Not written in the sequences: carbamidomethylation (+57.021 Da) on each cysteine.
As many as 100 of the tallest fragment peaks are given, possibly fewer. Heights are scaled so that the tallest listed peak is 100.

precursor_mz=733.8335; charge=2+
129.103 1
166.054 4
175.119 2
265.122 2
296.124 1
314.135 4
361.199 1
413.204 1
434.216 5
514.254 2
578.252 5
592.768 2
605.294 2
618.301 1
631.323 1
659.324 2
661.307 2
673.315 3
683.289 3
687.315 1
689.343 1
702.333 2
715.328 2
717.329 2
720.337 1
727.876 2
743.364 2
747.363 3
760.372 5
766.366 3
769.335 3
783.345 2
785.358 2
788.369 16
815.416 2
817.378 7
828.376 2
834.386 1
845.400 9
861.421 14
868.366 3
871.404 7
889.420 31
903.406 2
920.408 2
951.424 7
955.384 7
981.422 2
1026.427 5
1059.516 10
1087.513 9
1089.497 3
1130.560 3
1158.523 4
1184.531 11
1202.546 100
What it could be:
1) NYRPQETPTDVM[Oxidation] [firm]
Theoretical neutral mass: 1465.6507 Da
Precursor mass error: +1.2 ppm
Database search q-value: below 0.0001
Protein: Cleft lip and palate associated transmembrane protein 1, putative (BN1205_044130, A0A0F7UUF0)
Taxon: Toxoplasma gondii
Precursor neutral mass: 1465.652 Da
Order not fixed by the main ion series: N1-R3, P4-Q5, P8-T9
Fragment ions: {"y1": 166.05, "y2": 265.12, "int PTD-H2O": 296.12, "int PTD": 314.14, "int PTDV": 413.20, "b3": 434.22, "y5-CH4SO": 514.25, "y5": 578.25, "b10-H2O++": 592.77, "b5": 659.32, "a6": 760.37, "b6": 788.37, "a7": 861.42, "b7-H2O": 871.40, "b7": 889.42, "a9": 1059.52, "b9": 1087.51, "b10-H2O": 1184.53, "b10": 1202.55}

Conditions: Organisms in this study: Homo sapiens and Toxoplasma gondii RH. Sample details: strain: RH AP2XII-1 mAID / AP2XI-2 mAID; material: infected human foreskin fibroblast cells; genotype: AP2XII-1 and AP2XI-2 conditional double knockdown (auxin-inducible degron); treatment: indole-3-acetic acid (AP2 depletion); time: 48 h; medium: DMEM with 10% fetal bovine serum. Peptides were generated by digestion with trypsin. MS used: Q Exactive HF.